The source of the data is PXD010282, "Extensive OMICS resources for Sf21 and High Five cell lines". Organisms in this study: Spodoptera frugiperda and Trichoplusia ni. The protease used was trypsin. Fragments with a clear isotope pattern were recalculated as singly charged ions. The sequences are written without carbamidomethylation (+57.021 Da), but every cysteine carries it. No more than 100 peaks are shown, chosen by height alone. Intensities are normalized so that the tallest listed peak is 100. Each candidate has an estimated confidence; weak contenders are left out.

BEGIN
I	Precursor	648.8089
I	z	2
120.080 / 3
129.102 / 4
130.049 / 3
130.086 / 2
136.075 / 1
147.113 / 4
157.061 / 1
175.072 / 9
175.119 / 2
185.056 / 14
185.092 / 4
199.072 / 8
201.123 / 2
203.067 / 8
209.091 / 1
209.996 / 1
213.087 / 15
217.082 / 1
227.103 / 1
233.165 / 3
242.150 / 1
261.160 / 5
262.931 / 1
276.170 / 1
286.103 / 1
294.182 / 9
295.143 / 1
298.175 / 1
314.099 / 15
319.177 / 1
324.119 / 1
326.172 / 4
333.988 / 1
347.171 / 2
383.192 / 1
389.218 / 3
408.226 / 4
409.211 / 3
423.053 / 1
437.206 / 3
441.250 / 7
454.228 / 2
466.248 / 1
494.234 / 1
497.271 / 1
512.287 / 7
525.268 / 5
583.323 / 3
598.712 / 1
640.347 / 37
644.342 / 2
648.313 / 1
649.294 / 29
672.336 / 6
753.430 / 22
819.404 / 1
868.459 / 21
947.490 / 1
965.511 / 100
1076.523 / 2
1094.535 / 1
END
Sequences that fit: {"DSEPDIGAAFFK": "secure"}
Theoretical neutral mass: 1295.6034 Da; Precursor mass error: -0.1 ppm; Explained intensity: 79%; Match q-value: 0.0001; Order taken from the database: D1-S2
Fragment matches:
y9	965.511
y6	640.347
y7	753.430
y8	868.459
int PD	213.087
b3-H2O	314.099
b2-H2O	185.056
a2	175.072
y2	294.182
int SE-H2O	199.072
b2	203.067
y4	512.287
y3	441.250
int PDIGAA	525.268
y1	147.113
int PDI	326.172
y1-H2O	129.102
int PD-CO	185.092
y5	583.323
F immonium	120.080
int GAAF	347.171
int PDIGA	454.228
y1-NH3	130.086
int FF	295.143
int IGA	242.150
int EP	227.103
int SE	217.082
y2-H2O	276.170
int EP-H2O	209.091
int PDIG	383.192